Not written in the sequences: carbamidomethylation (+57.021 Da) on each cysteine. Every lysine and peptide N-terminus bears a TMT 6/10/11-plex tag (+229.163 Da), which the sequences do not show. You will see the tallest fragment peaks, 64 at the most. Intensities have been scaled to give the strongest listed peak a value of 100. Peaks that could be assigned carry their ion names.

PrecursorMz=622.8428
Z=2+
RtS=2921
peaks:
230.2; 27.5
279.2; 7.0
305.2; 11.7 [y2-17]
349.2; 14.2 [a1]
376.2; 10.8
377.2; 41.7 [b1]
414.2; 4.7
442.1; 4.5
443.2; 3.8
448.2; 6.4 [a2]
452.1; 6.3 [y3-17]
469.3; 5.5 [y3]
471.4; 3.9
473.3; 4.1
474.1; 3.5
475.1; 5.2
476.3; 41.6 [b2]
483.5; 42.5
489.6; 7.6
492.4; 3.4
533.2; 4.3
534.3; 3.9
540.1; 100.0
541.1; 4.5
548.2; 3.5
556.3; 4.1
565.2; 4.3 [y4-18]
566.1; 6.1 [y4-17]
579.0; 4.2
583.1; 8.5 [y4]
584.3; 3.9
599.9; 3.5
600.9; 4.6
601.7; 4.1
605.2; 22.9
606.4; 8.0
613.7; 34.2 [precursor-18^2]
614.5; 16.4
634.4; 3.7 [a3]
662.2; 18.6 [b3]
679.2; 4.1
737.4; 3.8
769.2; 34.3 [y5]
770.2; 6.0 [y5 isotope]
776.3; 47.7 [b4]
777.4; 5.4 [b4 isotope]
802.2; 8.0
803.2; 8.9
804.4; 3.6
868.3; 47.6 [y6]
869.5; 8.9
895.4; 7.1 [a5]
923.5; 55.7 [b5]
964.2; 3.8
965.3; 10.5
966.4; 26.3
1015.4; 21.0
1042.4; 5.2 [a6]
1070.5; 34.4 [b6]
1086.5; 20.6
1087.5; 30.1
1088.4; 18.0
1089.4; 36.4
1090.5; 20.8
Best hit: FVWNFFR
Reliability: 0.99
Close rivals: -
Mods: only the fixed ones; Intensity explained: 45%; Backbone bonds with an ion: 6 of 6; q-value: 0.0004; Protein: Solute carrier family 53 member 1 (XPR1, Q9UBH6); Residues: 605-611; Residues whose order the peaks leave open: none

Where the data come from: Sampled organism(s): Homo sapiens. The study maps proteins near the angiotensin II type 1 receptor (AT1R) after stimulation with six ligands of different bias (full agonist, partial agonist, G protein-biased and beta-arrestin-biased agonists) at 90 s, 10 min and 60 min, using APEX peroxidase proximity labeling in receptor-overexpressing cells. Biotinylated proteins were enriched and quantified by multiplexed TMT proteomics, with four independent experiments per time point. Recorded for this sample: material: cells (streptavidin-enriched proximity-labeled proteins); genotype: doxycycline-inducible AT1R-APEX overexpression; extract: biotin-streptavidin enrichment; method: TMT multiplexed labeling, Orbitrap. The enzyme used for digestion was trypsin. Fragmentation technique: CID. The fragment scans are low resolution (about ±0.5 m/z).